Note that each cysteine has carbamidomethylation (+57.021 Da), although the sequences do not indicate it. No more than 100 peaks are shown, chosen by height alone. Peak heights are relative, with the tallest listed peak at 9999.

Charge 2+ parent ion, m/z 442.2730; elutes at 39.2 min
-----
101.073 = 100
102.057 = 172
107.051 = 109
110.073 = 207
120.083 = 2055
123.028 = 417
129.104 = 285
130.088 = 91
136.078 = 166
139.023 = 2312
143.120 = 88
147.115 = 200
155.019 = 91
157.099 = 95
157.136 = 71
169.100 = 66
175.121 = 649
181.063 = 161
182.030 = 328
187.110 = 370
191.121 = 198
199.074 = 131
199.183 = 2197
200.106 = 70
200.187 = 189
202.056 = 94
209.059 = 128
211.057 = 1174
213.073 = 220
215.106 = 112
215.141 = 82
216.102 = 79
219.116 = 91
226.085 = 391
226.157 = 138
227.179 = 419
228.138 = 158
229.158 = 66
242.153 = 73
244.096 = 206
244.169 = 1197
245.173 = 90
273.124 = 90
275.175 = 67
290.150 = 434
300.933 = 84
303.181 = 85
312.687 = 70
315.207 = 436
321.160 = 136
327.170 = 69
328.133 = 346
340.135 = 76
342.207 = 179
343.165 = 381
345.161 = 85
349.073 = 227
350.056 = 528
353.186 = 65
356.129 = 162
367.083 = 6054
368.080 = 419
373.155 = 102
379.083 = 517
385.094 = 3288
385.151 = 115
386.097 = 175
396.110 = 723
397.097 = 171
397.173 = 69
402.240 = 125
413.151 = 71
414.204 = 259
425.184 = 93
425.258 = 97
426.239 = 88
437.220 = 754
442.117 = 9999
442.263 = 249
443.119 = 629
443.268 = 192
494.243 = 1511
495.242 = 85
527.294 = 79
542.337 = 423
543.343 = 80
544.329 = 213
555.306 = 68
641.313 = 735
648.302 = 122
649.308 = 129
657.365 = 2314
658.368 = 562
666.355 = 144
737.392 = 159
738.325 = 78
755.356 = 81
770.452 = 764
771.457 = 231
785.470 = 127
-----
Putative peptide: LLDVQAPK
Match confidence: 0.99
Other candidates: none
PTMs: none; Molecular formula: C40H70N10O12; Theoretical neutral mass: 882.5175 Da; Backbone bonds with an ion: 6 of 7; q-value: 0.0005; Protein match: DEAD-box ATP-dependent RNA helicase CshA (cshA, A0A2X0QDV6); Residues: 234-241; Species: Brochothrix thermosphacta; Measured neutral mass: 882.531 Da
Peak identities: Imm-Q at 101.073, y1-H2O at 129.104, y1-NH3 at 130.088, y1 at 147.115, a2 at 199.183, a2 M+1 at 200.187, y2-H2O at 226.157, b2 at 227.179, y2 at 244.169, y2 M+1 at 245.173, y3 at 315.207, b3 at 342.207, int(DVQ) at 343.165, int(DVQA) at 414.204, y4-H2O at 425.258, y4-NH3 at 426.239, y5 at 542.337, y5 M+1 at 543.343, y6 at 657.365, y6 M+1 at 658.368, y7 at 770.452, y7 M+1 at 771.457

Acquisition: The sample: material: bacterial cells; medium: meat simulation medium; time: exponential growth phase. Digested with trypsin. The instrument was Q Exactive HF-X, and the fragmentation method was HCD.